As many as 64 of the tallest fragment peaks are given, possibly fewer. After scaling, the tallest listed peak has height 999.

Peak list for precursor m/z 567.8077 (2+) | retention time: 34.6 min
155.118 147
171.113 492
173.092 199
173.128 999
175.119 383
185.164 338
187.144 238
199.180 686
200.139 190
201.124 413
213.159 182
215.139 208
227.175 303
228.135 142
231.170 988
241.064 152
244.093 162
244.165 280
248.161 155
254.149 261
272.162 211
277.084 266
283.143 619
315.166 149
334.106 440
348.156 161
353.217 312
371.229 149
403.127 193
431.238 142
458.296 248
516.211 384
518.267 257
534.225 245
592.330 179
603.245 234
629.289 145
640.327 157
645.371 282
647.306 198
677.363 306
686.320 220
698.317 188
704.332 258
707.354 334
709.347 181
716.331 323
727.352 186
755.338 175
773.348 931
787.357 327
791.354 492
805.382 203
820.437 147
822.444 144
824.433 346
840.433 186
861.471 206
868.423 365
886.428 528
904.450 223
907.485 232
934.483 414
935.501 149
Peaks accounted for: y2 (231.170) | b8-H2O (773.348) | b9-H2O (886.428) | b8 (791.354) | b2 (171.113) | M(ox)EG internal (334.106) | b4-H2O (353.217) | a3 (244.165) | b3-H2O (254.149) | b7 (704.332) | b5 (518.267) | b9 (904.450) | b7-H2O (686.320) | b3 (272.162) | b6 (647.306) | y2-H2O (213.159) | TVM(ox) internal (348.156) | b7-CH4SO (640.327) | b4 (371.229) | b6-H2O (629.289)
Top hit: AVTVM(ox)EGSLLV (confident)
Chemical formula: C49H87N11O17S; Mass error: +0.6 ppm; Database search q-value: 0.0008; Residues the ladder does not order: A1-V2, L10-V11

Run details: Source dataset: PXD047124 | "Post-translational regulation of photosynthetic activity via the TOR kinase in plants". The origin of the sample is Nicotiana benthamiana. The sample: material: leaf; treatment: biotin labelling; extract: streptavidin enrichment of biotinylated proteins. Digestion was done with trypsin. The measurements used Q Exactive as the mass spectrometer and HCD for fragmentation.